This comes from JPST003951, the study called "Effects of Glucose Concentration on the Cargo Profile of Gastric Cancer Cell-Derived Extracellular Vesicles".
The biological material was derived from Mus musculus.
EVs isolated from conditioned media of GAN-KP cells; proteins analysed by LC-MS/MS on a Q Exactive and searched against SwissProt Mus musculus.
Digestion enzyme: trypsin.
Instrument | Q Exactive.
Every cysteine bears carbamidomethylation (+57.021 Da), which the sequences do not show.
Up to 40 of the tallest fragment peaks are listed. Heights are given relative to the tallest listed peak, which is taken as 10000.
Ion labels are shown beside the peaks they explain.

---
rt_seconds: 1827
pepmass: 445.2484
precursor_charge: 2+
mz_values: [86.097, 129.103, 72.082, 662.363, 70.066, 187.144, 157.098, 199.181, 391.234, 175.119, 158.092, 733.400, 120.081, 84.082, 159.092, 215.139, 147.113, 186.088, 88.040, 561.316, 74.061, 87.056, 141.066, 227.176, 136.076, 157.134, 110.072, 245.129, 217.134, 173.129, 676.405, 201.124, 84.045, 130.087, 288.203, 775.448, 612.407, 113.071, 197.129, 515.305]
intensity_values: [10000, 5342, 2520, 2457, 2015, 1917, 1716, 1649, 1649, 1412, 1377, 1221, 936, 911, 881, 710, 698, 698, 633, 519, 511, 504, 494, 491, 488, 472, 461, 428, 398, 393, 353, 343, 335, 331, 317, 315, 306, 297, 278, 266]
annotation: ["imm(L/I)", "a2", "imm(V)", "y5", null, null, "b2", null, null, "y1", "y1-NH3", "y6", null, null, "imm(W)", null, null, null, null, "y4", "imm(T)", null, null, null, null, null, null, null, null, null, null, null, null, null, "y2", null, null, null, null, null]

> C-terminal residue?
R = arginine.

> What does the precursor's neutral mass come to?
That works out to 888.482 Da: (m/z − 1.00728) × 2.

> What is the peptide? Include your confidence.
- GVATSWLR	0.99